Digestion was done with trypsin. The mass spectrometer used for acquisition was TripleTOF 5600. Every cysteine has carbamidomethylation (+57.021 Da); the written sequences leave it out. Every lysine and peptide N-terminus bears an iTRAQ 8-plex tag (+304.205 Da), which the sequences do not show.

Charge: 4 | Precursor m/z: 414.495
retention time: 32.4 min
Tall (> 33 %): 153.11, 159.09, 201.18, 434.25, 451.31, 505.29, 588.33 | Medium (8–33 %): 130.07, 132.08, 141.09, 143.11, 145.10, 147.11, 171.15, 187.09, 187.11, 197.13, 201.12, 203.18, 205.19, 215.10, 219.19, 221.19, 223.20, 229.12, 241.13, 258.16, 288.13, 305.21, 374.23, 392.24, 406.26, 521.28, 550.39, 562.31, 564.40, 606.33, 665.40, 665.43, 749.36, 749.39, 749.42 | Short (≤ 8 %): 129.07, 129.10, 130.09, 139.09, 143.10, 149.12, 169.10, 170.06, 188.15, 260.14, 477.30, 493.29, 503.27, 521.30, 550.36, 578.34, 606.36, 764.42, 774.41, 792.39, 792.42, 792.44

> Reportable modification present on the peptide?
No, none.

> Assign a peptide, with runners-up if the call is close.
EATWVVDVK
Estimated probability: 99%

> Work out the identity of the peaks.
W immonium 159.09 | y1 451.31 | b1 434.25 | b3-H2O 588.33 | b2 505.29 | b3 606.33 | int VD-CO 187.11 | int VD 215.10 | y4-NH3 2+ 374.23 | intact tag 305.21 | y2 550.39 | y3 665.40 | a1 406.26 | int TW 288.13 | a2 477.30 | b4 792.42 | a4 764.42 | b4-H2O 774.41 | a3 578.34